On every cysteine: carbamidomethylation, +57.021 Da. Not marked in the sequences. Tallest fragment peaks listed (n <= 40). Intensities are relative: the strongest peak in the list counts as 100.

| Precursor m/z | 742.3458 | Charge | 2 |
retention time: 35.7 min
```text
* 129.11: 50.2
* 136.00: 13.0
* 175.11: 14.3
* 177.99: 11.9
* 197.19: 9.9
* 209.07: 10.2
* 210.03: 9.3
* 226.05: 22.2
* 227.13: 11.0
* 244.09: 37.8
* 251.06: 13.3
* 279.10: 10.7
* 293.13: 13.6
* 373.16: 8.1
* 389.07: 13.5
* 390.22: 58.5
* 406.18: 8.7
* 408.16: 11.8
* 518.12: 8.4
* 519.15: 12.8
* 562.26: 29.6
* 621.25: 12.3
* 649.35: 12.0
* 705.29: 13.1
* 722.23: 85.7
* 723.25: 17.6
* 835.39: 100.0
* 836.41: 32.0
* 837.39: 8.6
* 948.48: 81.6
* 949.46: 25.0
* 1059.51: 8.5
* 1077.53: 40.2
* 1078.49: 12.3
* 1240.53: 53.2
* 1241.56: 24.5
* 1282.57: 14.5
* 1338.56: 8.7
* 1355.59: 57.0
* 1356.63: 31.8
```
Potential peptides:
* KDYELLCGDNTR (99%)
Elemental formula: C61H98N18O23S; Calculated mass: 1482.6773 Da; Precursor mass error: -0.2 ppm; Backbone bonds with an ion: 9 of 11
Matched peaks: 136.00 (imm Y), 175.11 (y1), 226.05 (b2-H2O), 244.09 (b2), 373.16 (y3-NH3), 389.07 (b3-H2O), 390.22 (y3), 518.12 (b4-H2O), 519.15 (b4-NH3), 562.26 (y5), 621.25 (a5 or y10++), 649.35 (b5), 705.29 (y6-NH3), 722.23 (y6), 723.25 (y6 isotope), 835.39 (y7), 836.41 (y7 isotope), 948.48 (y8), 949.46 (y8 isotope), 1059.51 (y9-H2O), 1077.53 (y9), 1078.49 (y9 isotope), 1240.53 (y10), 1241.56 (y10 isotope), 1338.56 (y11-NH3), 1355.59 (y11), 1356.63 (y11 isotope)

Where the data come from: Digestion protease: trypsin. Dissociation method: HCD. Fragment tolerance: 0.5 m/z.